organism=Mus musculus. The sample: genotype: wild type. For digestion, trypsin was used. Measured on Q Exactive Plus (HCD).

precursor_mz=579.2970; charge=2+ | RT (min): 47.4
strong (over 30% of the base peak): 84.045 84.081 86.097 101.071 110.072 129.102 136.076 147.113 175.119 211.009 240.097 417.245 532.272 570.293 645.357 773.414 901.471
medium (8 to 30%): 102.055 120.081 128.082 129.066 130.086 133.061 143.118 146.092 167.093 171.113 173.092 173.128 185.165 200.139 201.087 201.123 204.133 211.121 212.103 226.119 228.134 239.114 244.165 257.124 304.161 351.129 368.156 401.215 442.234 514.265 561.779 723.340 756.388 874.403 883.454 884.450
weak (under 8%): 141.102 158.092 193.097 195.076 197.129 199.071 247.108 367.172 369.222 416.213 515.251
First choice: QQQQLDLER - 99%
Mods: none; Formula: C47H80N16O18; Precursor mass error: -3.6 ppm; Share of listed intensity explained: 55%; Cleavages seen: 7 of 8; Measured neutral mass: 1156.579 Da
Labelled peaks: Imm-E-H2O = 84.05; Imm-L/I = 86.10; a1 = 101.07; Imm-E = 102.06; y1-NH3 = 158.09; y1 = 175.12; b2-H2O = 239.11; b2-NH3 = 240.10; b2 = 257.12; y2 = 304.16; b3-H2O = 367.17; b3-NH3 = 368.16; y3 = 417.25; y7-H2O 2+ = 442.23; y4-H2O = 514.27; y4-NH3 = 515.25; y4 = 532.27; p-H2O 2+ = 570.29; y5 = 645.36; b6-H2O = 723.34; y6-NH3 = 756.39; y6 = 773.41; y7-H2O = 883.45; y7-NH3 = 884.45; y7 = 901.47